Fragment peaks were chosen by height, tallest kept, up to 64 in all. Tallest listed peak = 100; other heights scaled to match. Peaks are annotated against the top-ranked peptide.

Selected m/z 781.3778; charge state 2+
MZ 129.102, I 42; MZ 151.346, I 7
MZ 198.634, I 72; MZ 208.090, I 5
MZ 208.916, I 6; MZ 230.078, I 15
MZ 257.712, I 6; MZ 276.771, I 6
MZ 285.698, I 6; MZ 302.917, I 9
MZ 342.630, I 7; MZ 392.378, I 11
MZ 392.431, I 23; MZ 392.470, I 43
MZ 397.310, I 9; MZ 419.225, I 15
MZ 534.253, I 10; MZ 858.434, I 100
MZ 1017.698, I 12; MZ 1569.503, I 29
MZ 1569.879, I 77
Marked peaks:
419.225: y4
534.253: y5
858.434: y8
230.078: b2
129.102: y1-H2O
Candidate peptides:
* DNTSTGKPNLDSANK, 90%
Molecular formula: C62H104N20O27
Calculated mass: 1560.7380 Da
Mass error: +2.0 ppm
Stretches of unproven order: D1-N2, T3-K7, P8-L10, S12-K15

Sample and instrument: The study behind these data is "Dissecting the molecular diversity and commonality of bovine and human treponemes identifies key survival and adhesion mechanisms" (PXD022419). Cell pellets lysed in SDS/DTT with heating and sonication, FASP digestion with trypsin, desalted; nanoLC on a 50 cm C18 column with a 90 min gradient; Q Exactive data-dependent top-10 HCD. Sample conditions: organism: Treponema phagedenis; material: cell pellet. The sample was digested using trypsin. Spectrometer: Q Exactive.